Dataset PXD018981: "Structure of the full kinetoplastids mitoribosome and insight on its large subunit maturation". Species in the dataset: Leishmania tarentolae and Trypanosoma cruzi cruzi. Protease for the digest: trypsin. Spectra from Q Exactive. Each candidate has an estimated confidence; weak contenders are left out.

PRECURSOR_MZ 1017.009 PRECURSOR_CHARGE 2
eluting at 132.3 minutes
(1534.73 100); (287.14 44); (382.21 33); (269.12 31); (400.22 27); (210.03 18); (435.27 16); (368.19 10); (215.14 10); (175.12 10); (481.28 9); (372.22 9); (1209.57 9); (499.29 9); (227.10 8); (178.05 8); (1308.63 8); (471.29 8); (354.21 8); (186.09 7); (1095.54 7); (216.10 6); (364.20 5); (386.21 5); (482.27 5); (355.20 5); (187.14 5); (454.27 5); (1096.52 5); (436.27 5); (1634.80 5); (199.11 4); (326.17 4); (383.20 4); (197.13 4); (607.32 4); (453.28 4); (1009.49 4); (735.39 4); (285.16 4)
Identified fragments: {"175.12": "y1 +R", "435.27": "y3 +FI", "607.32": "y5 +GD", "735.39": "y6 +Q", "1209.57": "y10", "1308.63": "y11 +V", "1534.73": "y13 +PE", "186.09": "b2 +AN", "287.14": "b3 +T", "400.22": "b4 +L", "499.29": "b5 +V", "269.12": "b3-H2O", "382.21": "b4-H2O", "383.20": "b4-NH3", "481.28": "b5-H2O", "372.22": "a4", "471.29": "a5", "187.14": "internal TL-CO", "197.13": "internal VP", "199.11": "internal PE-CO", "215.14": "internal TL", "216.10": "internal NT", "227.10": "internal PE", "326.17": "internal VPE"}
Best hit: ANTLVPEVNSSWQGDFIR - 0.99
Elemental formula: C90H137N25O29 | Calculated monoisotopic mass: 2032.0014 Da | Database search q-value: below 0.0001 | Protein: Dihydrolipoamide acetyltransferase component of pyruvate dehydrogenase complex (LtaPh_3627200, A0A640KUM4) | Location: 297-314 | Species: Leishmania tarentolae | Measured neutral mass: 2032.003 Da | Residues whose order the peaks leave open: A1-N2, P6-E7, N9-W12, G14-D15, F16-I17